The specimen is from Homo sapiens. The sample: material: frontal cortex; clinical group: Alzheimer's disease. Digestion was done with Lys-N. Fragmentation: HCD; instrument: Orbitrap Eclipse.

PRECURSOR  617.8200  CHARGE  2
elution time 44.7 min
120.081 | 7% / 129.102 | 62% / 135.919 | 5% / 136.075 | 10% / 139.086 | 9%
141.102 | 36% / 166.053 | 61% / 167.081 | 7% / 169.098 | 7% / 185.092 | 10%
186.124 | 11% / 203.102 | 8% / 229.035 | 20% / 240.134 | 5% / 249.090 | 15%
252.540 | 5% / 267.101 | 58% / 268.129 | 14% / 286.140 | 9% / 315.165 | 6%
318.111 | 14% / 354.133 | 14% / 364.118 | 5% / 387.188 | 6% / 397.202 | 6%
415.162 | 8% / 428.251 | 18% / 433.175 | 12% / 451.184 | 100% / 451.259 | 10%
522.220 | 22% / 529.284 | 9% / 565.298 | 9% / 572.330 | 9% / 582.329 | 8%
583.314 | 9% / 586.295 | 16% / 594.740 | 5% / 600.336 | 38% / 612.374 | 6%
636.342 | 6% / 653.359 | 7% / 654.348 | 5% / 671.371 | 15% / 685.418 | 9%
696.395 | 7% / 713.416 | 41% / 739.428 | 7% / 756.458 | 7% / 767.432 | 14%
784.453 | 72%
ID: [Carbamidomethyl]-KEITALAPSTM[Oxidation]
Posterior probability: 80%
Other candidates: KE[Carbamidomethyl]ITALAPSTM[Oxidation] (5%)
These differ only in where the modification sits.
Neutral mass: 1233.625 Da
Peak labels (first sequence): 451.184 (y4); 784.453 (b7); 166.053 (y1); 267.101 (y2); 713.416 (b6); 600.336 (b5); 141.102 (int(AP-CO)); 522.220 (y5); 428.251 (b3); 249.090 (y2-H2O); 767.432 (b7-NH3); 268.129 (int(PST-H2O)); 354.133 (y3); 433.175 (y4-H2O); 186.124 (b1); 185.092 (int(PS)); 583.314 (b5-NH3); 685.418 (a6); 286.140 (int(PST)); 582.329 (b5-H2O); 203.102 (y2-CH4SO); 696.395 (b6-NH3); 756.458 (a7); 167.081 (int(PS-H2O)); 169.098 (int(AP)); 387.188 (y4-CH4SO); 315.165 (b2)